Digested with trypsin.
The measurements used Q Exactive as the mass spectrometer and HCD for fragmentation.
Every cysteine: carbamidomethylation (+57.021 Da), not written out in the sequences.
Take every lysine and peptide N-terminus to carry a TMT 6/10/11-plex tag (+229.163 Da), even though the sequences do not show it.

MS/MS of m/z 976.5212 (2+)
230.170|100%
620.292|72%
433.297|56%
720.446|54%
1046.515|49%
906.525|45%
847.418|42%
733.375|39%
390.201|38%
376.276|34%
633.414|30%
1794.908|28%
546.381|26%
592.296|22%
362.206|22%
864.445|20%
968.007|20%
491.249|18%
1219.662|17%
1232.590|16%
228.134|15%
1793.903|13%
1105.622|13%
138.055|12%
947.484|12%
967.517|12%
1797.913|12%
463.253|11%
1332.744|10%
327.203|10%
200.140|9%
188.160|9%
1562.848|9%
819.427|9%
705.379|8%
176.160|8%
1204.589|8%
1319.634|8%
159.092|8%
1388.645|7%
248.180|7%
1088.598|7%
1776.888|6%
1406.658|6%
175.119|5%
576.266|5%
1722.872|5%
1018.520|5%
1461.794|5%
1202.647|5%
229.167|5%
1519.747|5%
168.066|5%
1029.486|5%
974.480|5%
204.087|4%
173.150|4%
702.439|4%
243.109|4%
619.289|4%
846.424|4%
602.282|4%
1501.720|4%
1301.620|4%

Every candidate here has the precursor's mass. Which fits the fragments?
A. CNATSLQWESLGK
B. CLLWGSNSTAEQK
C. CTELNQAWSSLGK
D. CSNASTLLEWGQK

C. Count of matched b and y ions: 9 for A, 3 for B, 21 for C and 3 for D.

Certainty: firm, 99%
Ions assigned: W immonium = 159.092, int. LN-CO = 200.140, int. LN = 228.134, whole tag = 230.170, int. NQ = 243.109, a1 = 362.206, y1 = 376.276, b1 = 390.201, y2 = 433.297, a2 = 463.253, b2 = 491.249, y3 = 546.381, a3 = 592.296, b3-H2O = 602.282, b3 = 620.292, y4 = 633.414, y5-H2O = 702.439, a4 = 705.379, y5 = 720.446, b4 = 733.375, a5 = 819.427, b5 = 847.418, y6 = 906.525, parent-H2O^2+ = 967.517, parent-NH3^2+ = 968.007, a7 = 1018.520, b7-NH3 = 1029.486, b7 = 1046.515, y8-NH3 = 1088.598, y8 = 1105.622, y9-NH3 = 1202.647, y9 = 1219.662, b8 = 1232.590, b9-H2O = 1301.620, b9 = 1319.634, y10 = 1332.744, b10-H2O = 1388.645, b10 = 1406.658, y11 = 1461.794, b11-H2O = 1501.720, b11 = 1519.747, y12 = 1562.848